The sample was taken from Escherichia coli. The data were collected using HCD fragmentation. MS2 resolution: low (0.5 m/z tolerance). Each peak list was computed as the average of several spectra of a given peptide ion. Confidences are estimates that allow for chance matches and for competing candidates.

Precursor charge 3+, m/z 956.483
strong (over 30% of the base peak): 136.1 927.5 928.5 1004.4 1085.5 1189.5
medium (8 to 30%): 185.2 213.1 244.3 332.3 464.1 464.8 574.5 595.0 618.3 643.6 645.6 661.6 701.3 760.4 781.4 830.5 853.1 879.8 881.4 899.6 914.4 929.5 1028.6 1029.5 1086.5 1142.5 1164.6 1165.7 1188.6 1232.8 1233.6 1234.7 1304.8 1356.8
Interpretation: VIPYAGN[Deamidated]VVTSDIAYAFGTPPSDAEAIK
Conf.: 90%
Mods: deamidation on N7
Calculated monoisotopic mass: 2866.4277 Da
Intensity explained: 48%
Backbone bonds with an ion: 8 of 27
Order not shown by the fragments: V1-I2, P3-V9, T10-A14, Y15-F17, P21-A26, I27-K28
What each peak is:
830.5: y8
927.5: y9 +P
1028.6: y10 +T
1085.5: y11 +G
213.1: b2 +VI
914.4: b9
701.3: b14++
1304.8: b26++
760.4: y15-H2O++
185.2: a2
136.1: Y immonium
928.5: y9 M+1
1029.5: y10 M+1
1086.5: y11 M+1